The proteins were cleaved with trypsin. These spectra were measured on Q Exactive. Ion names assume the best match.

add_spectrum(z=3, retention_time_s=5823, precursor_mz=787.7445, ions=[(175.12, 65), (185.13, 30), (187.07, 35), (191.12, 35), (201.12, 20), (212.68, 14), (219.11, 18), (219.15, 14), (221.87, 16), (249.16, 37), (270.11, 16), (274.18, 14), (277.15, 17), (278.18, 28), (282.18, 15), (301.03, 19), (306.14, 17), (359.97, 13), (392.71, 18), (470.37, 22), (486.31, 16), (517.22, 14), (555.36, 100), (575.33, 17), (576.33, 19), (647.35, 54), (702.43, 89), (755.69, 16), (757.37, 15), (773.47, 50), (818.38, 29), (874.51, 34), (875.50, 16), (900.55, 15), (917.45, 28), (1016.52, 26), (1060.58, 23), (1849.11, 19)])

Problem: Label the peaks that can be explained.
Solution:
555.36 y5
702.43 y6
175.12 y1
773.47 y7
187.07 internal GE
191.12 a2
874.51 y8
185.13 internal AL
818.38 b7
278.18 y5^2+
917.45 b8
1016.52 b9
1060.58 y10
219.11 b2
306.14 b3
282.18 internal PAL
274.18 y2

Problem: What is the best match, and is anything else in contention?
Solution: AFSFIDHVVVGEGETAFPALVR
Confidence: 99%

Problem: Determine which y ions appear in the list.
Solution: y1, y2, y5, y6, y7, y8 and y10.

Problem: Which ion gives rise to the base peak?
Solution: Peak at m/z 555.36, assigned y5: the last 5 residues (PALVR), charge 1+.

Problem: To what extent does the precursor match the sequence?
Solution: The deviation from the calculated m/z of 787.7461 is -2.0 ppm.